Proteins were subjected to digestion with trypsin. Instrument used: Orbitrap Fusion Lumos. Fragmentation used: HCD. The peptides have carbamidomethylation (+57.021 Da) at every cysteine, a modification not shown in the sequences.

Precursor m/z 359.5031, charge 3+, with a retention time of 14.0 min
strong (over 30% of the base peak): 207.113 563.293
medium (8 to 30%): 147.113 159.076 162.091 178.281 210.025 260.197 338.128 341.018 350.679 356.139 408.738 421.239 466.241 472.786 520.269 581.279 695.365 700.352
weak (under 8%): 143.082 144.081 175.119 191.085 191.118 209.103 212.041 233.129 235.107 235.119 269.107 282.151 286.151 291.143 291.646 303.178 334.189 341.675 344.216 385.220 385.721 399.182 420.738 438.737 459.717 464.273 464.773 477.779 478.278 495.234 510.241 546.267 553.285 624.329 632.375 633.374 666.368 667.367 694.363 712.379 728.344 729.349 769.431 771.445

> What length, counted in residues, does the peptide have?
A total of 9 residues.

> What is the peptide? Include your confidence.
SASMHPYQR (99%)

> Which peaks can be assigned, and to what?
  563.29 y4
  700.35 y5
  338.13 internal SMH-H2O
  466.24 y3
  356.14 internal SMH
  350.68 y5++
  159.08 b2
  546.27 y4-NH3
  175.12 y1
  282.15 y4++
  286.15 y2-NH3
  303.18 y2
  495.23 y8++
  459.72 y7++

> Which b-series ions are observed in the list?
b2.

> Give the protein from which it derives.
Mediator of RNA polymerase II transcription subunit 8 (MED8, Q96G25, Homo sapiens), residues 260 to 268; the same sequence is also encoded elsewhere (other genes: 1).

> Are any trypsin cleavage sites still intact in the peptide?
No.